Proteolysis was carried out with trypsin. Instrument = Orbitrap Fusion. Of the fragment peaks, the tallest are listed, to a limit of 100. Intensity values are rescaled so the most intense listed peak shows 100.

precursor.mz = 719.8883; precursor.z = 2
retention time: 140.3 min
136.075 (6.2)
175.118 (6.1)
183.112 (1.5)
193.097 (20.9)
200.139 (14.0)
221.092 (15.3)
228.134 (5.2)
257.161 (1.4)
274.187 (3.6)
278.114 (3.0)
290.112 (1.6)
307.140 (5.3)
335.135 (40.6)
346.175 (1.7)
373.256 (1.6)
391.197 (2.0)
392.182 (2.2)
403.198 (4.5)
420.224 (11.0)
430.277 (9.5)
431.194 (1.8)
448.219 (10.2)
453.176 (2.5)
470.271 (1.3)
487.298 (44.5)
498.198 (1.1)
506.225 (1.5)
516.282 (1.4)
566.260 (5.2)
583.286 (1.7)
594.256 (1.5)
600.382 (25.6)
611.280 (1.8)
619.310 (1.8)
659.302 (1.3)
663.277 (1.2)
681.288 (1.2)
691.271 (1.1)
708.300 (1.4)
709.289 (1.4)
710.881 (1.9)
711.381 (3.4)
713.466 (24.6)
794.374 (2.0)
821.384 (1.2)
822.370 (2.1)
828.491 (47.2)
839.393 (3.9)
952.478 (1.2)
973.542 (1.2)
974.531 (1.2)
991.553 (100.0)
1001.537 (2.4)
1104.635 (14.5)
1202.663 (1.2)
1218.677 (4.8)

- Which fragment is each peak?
  175.118 y1, 274.187 y2, 373.256 y3, 430.277 y4, 487.298 y5, 600.382 y6, 713.466 y7, 828.491 y8, 991.553 y9, 1104.635 y10, 1218.677 y11, 221.092 b2, 335.135 b3, 448.219 b4, 611.280 b5, 839.393 b7, 952.478 b8, 257.161 y2-NH3, 470.271 y5-NH3, 973.542 y9-H2O, 974.531 y9-NH3, 431.194 b4-NH3, 594.256 b5-NH3, 708.300 b6-H2O, 821.384 b7-H2O, 822.370 b7-NH3, 193.097 a2, 307.140 a3, 420.224 a4, 583.286 a5, 710.881 precursor-H2O++, 200.139 internal NI-CO, 228.134 internal NI, 278.114 internal YN, 391.197 internal YNI, 392.182 internal IYD, 506.225 internal NIYD, 136.075 Y immonium

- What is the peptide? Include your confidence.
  {"GYNIYDLIGGVVR": "confident"}

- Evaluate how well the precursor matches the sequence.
  Expected m/z 719.8881; deviation +0.3 ppm.

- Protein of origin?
  Citrate synthase (ABID13_001320, A0ABV2FUH9, Enterocloster citroniae), residues 77 to 89; the same sequence is also encoded elsewhere (other genes: 2).

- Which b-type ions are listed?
  b2, b3, b4, b5, b7 and b8.

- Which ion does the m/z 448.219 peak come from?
  The m/z 448.219 peak is b4, meaning the first 4 residues (GYNI), charge 1+.